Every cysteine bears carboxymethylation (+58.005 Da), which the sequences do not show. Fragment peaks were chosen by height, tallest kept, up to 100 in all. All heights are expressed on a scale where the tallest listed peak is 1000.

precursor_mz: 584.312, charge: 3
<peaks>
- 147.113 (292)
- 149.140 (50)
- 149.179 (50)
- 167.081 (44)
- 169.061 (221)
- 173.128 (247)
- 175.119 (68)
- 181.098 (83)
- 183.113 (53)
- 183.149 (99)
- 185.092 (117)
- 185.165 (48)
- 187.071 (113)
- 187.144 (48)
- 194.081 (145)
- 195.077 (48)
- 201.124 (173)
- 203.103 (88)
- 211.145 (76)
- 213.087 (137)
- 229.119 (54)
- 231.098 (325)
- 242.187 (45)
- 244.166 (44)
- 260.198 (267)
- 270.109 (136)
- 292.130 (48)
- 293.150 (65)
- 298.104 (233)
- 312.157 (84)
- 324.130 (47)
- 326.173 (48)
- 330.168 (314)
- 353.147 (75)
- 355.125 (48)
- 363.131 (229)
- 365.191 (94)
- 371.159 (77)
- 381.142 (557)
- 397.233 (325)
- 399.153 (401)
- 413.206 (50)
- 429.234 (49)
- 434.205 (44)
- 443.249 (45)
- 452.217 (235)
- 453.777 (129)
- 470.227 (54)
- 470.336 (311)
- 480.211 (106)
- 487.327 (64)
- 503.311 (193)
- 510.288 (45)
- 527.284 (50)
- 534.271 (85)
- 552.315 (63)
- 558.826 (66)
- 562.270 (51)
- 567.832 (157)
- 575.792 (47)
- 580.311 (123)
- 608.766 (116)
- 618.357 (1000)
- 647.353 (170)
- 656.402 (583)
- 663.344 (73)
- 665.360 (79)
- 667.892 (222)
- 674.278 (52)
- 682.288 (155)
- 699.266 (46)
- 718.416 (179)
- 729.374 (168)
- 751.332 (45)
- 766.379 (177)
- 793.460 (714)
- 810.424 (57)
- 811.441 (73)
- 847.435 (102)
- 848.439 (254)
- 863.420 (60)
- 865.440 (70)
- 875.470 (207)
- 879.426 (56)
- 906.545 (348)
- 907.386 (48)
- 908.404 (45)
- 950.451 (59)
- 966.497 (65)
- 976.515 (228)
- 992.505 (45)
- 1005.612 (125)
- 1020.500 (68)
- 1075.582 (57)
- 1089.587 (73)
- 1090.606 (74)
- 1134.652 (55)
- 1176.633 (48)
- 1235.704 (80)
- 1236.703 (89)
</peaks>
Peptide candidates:
1) EGETVTEVIHGEPIIK (99%)
Elemental formula: C77H127N19O27
Backbone bonds with an ion: 14 of 15
Observed mass: 1749.914 Da
Order taken from the database: G11-E12
Interpreted peaks:
ion	m/z
y1	147.113
b2-H2O	169.061
internal TV-CO	173.128
internal TV-H2O	183.113
internal PI-CO	183.149
b2	187.071
y3++	187.144
internal TV	201.124
internal ET-CO	203.103
internal PI	211.145
internal ET-H2O	213.087
internal EV	229.119
internal ET	231.098
y2-H2O	242.187
y2	260.198
b3-H2O	298.104
internal ETV-H2O	312.157
internal HGE	324.130
internal ETV	330.168
y7++	397.233
b4-H2O	399.153
internal VTEV	429.234
internal TEVI	443.249
y8++	453.777
y4	470.336
y9++	503.311
y10-H2O++	558.826
y10++	567.832
y11++	618.357
y6	656.402
y12++	667.892
y13++	718.416
y7	793.460
y15++	811.441
y8	906.545
y9	1005.612
y10	1134.652
y11	1235.704
y11 isotope	1236.703

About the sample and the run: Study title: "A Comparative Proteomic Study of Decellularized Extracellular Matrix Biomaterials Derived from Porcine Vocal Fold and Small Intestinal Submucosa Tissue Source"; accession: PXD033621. Sample from Sus scrofa. Experimental condition: material: vocal fold; treatment: decellularized. The digestion used trypsin. Instrument for these spectra: Orbitrap Fusion.